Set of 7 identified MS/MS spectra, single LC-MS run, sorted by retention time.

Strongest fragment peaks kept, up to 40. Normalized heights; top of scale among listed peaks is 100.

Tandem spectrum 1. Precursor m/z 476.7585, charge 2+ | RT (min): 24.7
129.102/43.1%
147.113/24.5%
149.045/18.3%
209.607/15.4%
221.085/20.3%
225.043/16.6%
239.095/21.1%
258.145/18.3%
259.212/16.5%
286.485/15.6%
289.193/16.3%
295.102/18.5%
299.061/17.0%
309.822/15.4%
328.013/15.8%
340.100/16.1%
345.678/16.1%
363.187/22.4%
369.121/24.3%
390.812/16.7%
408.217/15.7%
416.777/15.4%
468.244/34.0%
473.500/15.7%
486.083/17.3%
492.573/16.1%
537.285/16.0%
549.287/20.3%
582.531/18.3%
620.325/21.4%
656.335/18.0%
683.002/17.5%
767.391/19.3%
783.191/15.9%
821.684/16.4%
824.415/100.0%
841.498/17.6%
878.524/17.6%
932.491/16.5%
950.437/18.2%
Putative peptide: KGFASVSEK
Estimated probability: 0.99
Calculated monoisotopic mass: 951.5025 Da; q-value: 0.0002; Protein: Dynein axonemal assembly factor 10 (dnaaf10, A8J3F6)
Matched peaks: {"129.102": "y1-H2O", "147.113": "y1", "258.145": "y2-H2O", "363.187": "y3", "468.244": "prec-NH3++", "549.287": "y5", "620.325": "y6", "767.391": "y7", "824.415": "y8"}

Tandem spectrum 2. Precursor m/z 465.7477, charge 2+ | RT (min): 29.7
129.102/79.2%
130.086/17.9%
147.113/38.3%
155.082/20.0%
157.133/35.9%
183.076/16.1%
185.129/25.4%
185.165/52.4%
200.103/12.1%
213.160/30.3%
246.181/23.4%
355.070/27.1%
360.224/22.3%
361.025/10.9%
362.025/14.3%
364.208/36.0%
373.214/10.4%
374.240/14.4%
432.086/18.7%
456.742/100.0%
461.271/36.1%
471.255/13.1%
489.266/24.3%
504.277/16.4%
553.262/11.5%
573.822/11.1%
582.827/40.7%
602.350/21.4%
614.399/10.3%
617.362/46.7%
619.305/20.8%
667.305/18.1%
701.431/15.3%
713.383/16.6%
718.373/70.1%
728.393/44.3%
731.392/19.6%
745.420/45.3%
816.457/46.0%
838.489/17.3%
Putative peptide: QAELENVK
Estimated probability: 0.99
Calculated monoisotopic mass: 929.4818 Da; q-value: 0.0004
Matched peaks: {"129.102": "y1-H2O", "130.086": "y1-NH3", "147.113": "y1", "183.076": "b2-NH3", "200.103": "b2", "246.181": "y2", "360.224": "y3", "456.742": "prec-H2O++", "471.255": "y4-H2O", "489.266": "y4", "553.262": "b5-H2O", "602.350": "y5", "667.305": "b6-H2O", "713.383": "y6-H2O", "731.392": "y6"}
Looks chimeric with: IAQGVSGAVK, 2+, precursor 465.28. Ions: b2 185.129, y4 374.240, y5 461.271, y7 617.362, y8 745.420, y9 816.457

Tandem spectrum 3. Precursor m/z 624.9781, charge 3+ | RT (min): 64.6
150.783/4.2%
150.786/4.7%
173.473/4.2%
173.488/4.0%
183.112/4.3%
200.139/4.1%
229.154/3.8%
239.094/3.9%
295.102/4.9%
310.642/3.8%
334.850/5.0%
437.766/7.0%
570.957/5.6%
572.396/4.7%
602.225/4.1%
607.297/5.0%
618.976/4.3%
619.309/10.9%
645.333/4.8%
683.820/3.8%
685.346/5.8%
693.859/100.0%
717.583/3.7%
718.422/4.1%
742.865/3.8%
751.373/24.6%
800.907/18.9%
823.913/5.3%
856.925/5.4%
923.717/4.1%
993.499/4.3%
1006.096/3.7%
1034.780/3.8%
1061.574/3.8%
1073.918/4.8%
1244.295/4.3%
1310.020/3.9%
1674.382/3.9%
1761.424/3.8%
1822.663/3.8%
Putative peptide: GSQVDPENGDRPFVLSR
Estimated probability: 0.90
Calculated monoisotopic mass: 1871.9126 Da; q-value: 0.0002; Protein: Glucosidase II subunit alpha (CHLRE_03g190500v5, A0A2K3DYA8)
Matched peaks: {"437.766": "y7++", "618.976": "prec-H2O+++", "645.333": "y11++", "685.346": "y12-NH3++", "693.859": "y12++", "718.422": "y6", "742.865": "y13-NH3++", "751.373": "y13++", "800.907": "y14++"}

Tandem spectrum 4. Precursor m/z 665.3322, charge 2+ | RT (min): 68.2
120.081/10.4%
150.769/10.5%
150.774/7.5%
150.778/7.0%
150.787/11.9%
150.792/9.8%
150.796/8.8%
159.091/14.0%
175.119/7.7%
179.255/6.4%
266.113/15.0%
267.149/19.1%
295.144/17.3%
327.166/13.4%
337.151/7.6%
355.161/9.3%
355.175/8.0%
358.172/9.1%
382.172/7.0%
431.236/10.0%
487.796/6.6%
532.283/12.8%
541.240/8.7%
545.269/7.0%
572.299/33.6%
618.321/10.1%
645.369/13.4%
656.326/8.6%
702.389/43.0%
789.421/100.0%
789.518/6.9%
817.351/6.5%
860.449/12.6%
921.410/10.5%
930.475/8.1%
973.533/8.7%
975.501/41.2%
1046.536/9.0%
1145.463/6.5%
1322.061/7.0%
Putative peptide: EGPAWSGLTAGQR
Estimated probability: 0.99
Calculated monoisotopic mass: 1328.6473 Da; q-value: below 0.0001; Protein: oligopeptidase A (CHLRE_13g572900v5, A0A2K3CZT0)
Matched peaks: {"159.091": "immonium W", "175.119": "y1", "266.113": "b3-H2O", "327.166": "a4", "337.151": "b4-H2O", "355.161": "b4", "355.175": "int(PAW)", "358.172": "int(TAGQ)", "431.236": "y4", "532.283": "y5", "541.240": "b5", "572.299": "y11++", "645.369": "y6", "656.326": "prec-H2O++", "702.389": "y7", "789.421": "y8", "975.501": "y9", "1046.536": "y10"}

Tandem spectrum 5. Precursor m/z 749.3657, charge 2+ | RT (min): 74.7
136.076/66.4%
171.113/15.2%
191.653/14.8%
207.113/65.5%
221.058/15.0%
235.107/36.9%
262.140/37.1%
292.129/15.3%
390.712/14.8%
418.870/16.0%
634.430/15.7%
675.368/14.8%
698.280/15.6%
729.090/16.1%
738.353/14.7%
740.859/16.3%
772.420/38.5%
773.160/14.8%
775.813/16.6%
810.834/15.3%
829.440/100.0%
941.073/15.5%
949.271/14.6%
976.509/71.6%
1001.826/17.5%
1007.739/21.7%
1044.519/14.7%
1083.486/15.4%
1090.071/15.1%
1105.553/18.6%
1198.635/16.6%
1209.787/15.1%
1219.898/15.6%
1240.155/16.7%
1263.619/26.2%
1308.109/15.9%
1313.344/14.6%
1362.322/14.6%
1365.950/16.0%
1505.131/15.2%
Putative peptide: YAGTEFGPSNLVDK
Estimated probability: 0.99
Calculated monoisotopic mass: 1496.7147 Da; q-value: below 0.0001
Matched peaks: {"136.076": "immonium Y", "207.113": "a2", "235.107": "b2", "262.140": "y2", "292.129": "b3", "675.368": "y6", "772.420": "y7", "829.440": "y8", "976.509": "y9", "1105.553": "y10", "1263.619": "y12"}

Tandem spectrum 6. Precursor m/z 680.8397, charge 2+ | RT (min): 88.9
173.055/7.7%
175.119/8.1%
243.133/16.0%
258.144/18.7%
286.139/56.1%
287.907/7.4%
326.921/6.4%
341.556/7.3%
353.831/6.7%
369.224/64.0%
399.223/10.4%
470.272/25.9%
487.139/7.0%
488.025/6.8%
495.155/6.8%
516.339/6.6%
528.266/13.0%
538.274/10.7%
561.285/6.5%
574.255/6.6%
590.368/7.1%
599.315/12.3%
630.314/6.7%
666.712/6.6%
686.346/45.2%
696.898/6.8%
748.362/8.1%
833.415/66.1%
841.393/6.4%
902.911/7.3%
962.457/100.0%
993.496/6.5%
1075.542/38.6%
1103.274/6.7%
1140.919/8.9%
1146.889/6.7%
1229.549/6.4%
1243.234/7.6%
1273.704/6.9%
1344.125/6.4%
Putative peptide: DGLLEFSETPPR
Estimated probability: 0.99
Calculated monoisotopic mass: 1359.6670 Da; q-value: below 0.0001
Matched peaks: {"173.055": "b2", "175.119": "y1", "243.133": "int(LE)", "258.144": "a3", "286.139": "b3", "369.224": "y3", "399.223": "b4", "470.272": "y4", "528.266": "b5", "538.274": "y9++", "599.315": "y5", "686.346": "y6", "833.415": "y7", "962.457": "y8", "1075.542": "y9"}

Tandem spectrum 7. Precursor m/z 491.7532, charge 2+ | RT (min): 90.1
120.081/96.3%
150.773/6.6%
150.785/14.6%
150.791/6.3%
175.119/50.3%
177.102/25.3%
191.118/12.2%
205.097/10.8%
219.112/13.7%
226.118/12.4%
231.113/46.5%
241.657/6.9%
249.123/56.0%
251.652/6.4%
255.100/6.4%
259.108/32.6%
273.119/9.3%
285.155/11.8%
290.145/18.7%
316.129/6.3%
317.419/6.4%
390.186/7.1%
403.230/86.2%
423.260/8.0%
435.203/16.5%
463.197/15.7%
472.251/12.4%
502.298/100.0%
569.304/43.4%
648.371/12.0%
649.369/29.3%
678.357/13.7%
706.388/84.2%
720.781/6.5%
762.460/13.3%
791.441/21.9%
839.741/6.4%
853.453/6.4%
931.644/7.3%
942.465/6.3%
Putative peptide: EFGFVLDR
Estimated probability: 0.99
Calculated monoisotopic mass: 981.4920 Da; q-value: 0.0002; Protein: 5-oxoprolinase (CHLRE_07g325748v5, A0A2K3DJF9)
Matched peaks: {"120.081": "immonium F", "175.119": "y1", "177.102": "int(FG-CO)", "205.097": "int(FG)", "249.123": "a2", "251.652": "y4++", "259.108": "b2-H2O", "273.119": "y2-NH3", "290.145": "y2", "316.129": "b3-H2O", "403.230": "y3", "463.197": "b4-H2O", "502.298": "y4", "649.369": "y5", "706.388": "y6", "853.453": "y7"}

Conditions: Organism: Chlamydomonas reinhardtii. Recorded for this sample: material: soluble secretome of mating gametes; extract: SDS-PAGE gel slice, tryptic digest. Enzyme: trypsin. Data were collected on Orbitrap Fusion.